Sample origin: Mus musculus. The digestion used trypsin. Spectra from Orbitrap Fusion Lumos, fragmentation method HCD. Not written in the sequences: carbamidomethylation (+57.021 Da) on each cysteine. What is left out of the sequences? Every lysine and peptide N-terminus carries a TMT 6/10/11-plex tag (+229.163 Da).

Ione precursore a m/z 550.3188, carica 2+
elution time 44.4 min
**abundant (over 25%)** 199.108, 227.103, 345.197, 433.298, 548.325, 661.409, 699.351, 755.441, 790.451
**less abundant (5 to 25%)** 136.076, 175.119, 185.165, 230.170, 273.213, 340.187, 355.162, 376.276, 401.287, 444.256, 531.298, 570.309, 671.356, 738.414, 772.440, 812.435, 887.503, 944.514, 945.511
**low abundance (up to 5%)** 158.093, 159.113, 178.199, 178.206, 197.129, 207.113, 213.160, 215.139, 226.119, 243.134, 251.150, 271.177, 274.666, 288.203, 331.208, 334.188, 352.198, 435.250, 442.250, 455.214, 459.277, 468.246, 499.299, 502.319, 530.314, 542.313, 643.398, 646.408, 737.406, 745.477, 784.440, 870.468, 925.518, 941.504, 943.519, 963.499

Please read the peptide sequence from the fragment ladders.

The precursor ion at m/z 550.3188 carries charge 2+, so its neutral mass is 1098.623 Da.

The y-ion series, read from the C-terminus, with a start of 19.018 (water plus a proton):
y1 175.119: +156.101 = R
y2 288.203: +113.084 = L/I
y3 401.287: +113.084 = L/I
y? 755.441: +354.154 = a gap (residues unknown)
Beyond the last y ion, up to the whole peptide (MH+): 344.19 = D with the terminal +229.16

b series from the N-terminal end, starting value H+ (1.007):
b1 345.197: +344.190 = D with the terminal +229.16
b2 442.250: +97.053 = P
b3 570.309: +128.059 = Q
b4 699.351: +129.042 = E
b5 812.435: +113.084 = L/I
b6 925.518: +113.083 = L/I
Taking water and the last b ion from MH+ leaves 156.10 = R

Peptide match DPQEILR; calc. mass 1098.624 Da. The ladders do not distinguish L from I.

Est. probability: 99%
Peak annotations:
755.441  y6
699.351  b4
345.197  b1
175.119  y1
230.170  intact tag
812.435  b5
570.309  b3
355.162  internal PQE
671.356  a4
401.287  y3
738.414  y6-NH3
468.246  internal PQEI
271.177  y2-NH3
925.518  b6
784.440  a5
158.093  y1-NH3
288.203  y2
542.313  a3
442.250  b2